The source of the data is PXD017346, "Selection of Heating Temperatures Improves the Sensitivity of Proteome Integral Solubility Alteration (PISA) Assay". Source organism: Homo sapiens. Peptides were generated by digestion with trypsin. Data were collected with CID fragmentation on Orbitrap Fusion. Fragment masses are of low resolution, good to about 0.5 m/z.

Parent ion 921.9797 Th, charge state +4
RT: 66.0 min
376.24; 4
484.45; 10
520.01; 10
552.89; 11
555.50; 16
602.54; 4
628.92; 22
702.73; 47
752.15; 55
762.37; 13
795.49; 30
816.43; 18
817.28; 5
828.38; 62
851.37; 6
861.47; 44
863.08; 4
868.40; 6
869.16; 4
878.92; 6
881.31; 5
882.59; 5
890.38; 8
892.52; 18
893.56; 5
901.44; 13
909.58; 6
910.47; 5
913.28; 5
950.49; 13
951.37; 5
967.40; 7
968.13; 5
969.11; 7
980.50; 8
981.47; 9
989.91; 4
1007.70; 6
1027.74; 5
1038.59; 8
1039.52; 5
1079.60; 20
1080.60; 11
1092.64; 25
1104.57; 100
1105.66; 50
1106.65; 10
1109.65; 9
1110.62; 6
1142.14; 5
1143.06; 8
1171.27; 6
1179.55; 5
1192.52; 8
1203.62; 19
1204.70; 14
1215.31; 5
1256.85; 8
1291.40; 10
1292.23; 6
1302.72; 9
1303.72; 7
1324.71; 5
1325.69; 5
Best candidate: [TMT6plex]-ALQDPNVAAFM[Oxidation]VEPIQGEAGVVVPDPGYLMGVR (highly likely, 90%)
Chemical formula: C162[13C]4H263N40[15N]O49S2; Monoisotopic mass: 3683.8894 Da; Precursor error: +0.1 ppm; Explained intensity: 55%; Bonds covered: 13 of 32; Protein: Ornithine aminotransferase, mitochondrial (OAT, P04181); Protein's organism: Homo sapiens; Order not fixed by the main ion series: A1-N6, M11-V12, P14-G20, P24-D25, G27-R33
Annotation: 484.45 = b7²⁺ | 520.01 = b8²⁺ | 552.89 = y10²⁺ | 555.50 = b9²⁺ | 628.92 = b10²⁺ | 752.15 = b12²⁺ | 795.49 = y7 | 816.43 = b13²⁺ | 868.40 = b6 | 892.52 = y8 | 893.56 = y8 isotope | 950.49 = b7-NH3 | 951.37 = b7-NH3 isotope | 1027.74 = y20²⁺ | 1038.59 = b8 | 1039.52 = b8 isotope | 1104.57 = y10 | 1105.66 = y10 isotope | 1109.65 = b9 | 1110.62 = b9 isotope | 1143.06 = b20²⁺ | 1203.62 = y11 | 1204.70 = y11 isotope | 1215.31 = y23²⁺ | 1256.85 = b10 | 1291.40 = b23²⁺ | 1302.72 = y12 | 1303.72 = y12 isotope